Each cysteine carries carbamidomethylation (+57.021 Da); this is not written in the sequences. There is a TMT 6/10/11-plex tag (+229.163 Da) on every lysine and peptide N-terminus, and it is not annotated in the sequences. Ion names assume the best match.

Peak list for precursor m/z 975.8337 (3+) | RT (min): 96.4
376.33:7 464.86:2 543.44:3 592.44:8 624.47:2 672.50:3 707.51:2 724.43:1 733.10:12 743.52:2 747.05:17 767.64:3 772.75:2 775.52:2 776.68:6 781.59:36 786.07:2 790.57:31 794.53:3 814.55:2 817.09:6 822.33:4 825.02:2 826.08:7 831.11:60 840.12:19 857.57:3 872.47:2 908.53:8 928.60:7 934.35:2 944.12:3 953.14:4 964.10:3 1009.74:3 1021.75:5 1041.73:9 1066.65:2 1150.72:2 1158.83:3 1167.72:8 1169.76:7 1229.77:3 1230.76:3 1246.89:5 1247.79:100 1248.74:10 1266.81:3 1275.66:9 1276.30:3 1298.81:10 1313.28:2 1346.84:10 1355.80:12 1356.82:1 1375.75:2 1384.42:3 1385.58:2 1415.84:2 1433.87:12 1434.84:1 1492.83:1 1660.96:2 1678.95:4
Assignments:
* 376.33 = y1
* 592.44 = y3
* 707.51 = y4
* 794.53 = y5
* 908.53 = y6
* 1021.75 = y7
* 1150.72 = y8
* 1247.79 = y9
* 624.47 = y9²⁺
* 1346.84 = y10
* 1433.87 = y11
* 786.07 = y12²⁺
* 814.55 = y13²⁺
* 543.44 = b3
* 672.50 = b4
* 743.52 = b5
* 857.57 = b6
* 928.60 = b7
* 1041.73 = b8
* 1169.76 = b9
* 1298.81 = b10
* 1355.80 = b11
* 1492.83 = b12
* 747.05 = b12²⁺
* 790.57 = b13²⁺
* 1678.95 = b14
* 840.12 = b14²⁺
* 953.14 = b16²⁺
* 1009.74 = b17²⁺
* 1167.72 = b20²⁺
* 1275.66 = b22²⁺
* 1229.77 = y9-H2O
* 781.59 = b13-H2O²⁺
* 1660.96 = b14-H2O
* 831.11 = b14-H2O²⁺
* 944.12 = b16-H2O²⁺
* 1158.83 = b20-H2O²⁺
* 1266.81 = b22-H2O²⁺
* 1248.74 = y9 iso1
* 1356.82 = b11 iso1
* 1434.84 = y11 iso1
Hits:
1. ALEEANALQEGHSVPEINSDTDK (high)
Mods: only the fixed ones
Chemical formula: C118[13C]8H203N31[15N]2O46
Cleavages seen: 19 of 22
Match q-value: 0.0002
Precursor neutral mass: 2924.479 Da

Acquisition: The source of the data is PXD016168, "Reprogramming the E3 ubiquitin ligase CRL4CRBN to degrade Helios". The sample was sourced from Homo sapiens. The study develops small-molecule molecular glues that reprogram the CRL4-CRBN E3 ligase to degrade the Treg transcription factor Helios. Global proteomics in Jurkat cells treated with DMSO (triplicate) or 1 µM of compound ALV1 or ALV2 for 4 hours assesses degradation selectivity, with all conditions multiplexed in one TMT 11-plex pool analysed as 24 fractions. Recorded for this sample: run type: fraction series; strain: Jurkat; material: cells; health: T-cell acute lymphoblastic leukemia cell line; time: 4 hours; tmt channels: vehicle (DMSO) x3, ALV1 1 µM, ALV2 1 µM; fraction: 18. The sample was digested using trypsin. Spectra were recorded on Orbitrap Fusion Lumos using CID fragmentation. MS2 resolution: low (0.5 m/z tolerance).